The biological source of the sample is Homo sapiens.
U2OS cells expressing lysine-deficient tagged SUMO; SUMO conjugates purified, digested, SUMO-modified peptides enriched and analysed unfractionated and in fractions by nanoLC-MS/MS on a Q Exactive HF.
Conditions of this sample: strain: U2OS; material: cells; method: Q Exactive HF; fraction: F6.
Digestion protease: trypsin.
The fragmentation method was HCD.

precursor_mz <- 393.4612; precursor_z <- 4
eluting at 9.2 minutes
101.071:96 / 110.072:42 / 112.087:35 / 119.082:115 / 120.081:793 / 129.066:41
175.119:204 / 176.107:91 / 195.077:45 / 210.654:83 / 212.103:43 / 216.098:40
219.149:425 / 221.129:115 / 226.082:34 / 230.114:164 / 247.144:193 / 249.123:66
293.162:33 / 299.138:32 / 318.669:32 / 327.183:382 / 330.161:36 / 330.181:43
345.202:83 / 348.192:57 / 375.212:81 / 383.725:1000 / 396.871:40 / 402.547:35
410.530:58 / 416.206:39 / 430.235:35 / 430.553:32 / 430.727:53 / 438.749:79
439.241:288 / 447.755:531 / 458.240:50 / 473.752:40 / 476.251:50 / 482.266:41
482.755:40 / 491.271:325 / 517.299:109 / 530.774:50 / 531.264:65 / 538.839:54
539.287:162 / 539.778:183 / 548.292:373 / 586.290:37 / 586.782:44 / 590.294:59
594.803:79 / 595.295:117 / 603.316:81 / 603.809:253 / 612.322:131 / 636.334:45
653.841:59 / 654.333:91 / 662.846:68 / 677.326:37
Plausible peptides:
1. VFTQNSQLANHRR | 99%
Modified residues: none
Formula: C66H107N25O20
Calculated mass: 1569.8124 Da
Mass error: +2.1 ppm
Intensity explained: 81%
Protein match: Zinc finger protein 160 (ZNF160, Q9HCG1)
Residues: 489-501
Observed mass: 1569.816 Da
Order not shown by the fragments: V1-F2, A9-R12
Explained peaks: {"101.071": "immonium Q", "110.072": "immonium H", "112.087": "immonium R-NH3", "120.081": "immonium F", "175.119": "y1", "212.103": "internal TQ-H2O", "216.098": "internal SQ", "219.149": "a2", "221.129": "internal FT-CO", "230.114": "internal TQ", "247.144": "b2", "249.123": "internal FT", "318.669": "y5-NH3++", "327.183": "y5++", "330.181": "b3-H2O", "348.192": "b3", "375.212": "y6-NH3++", "383.725": "y6++", "439.241": "y7-NH3++", "447.755": "y7++", "458.240": "b4-H2O", "476.251": "b4", "482.266": "y8-H2O++", "482.755": "y8-NH3++", "491.271": "y8++", "539.287": "y9-H2O++", "539.778": "y9-NH3++", "548.292": "y9++", "590.294": "b5", "603.316": "y10-H2O++", "603.809": "y10-NH3++", "612.322": "y10++", "636.334": "y5-NH3", "653.841": "y11-H2O++", "654.333": "y11-NH3++", "662.846": "y11++", "677.326": "b6"}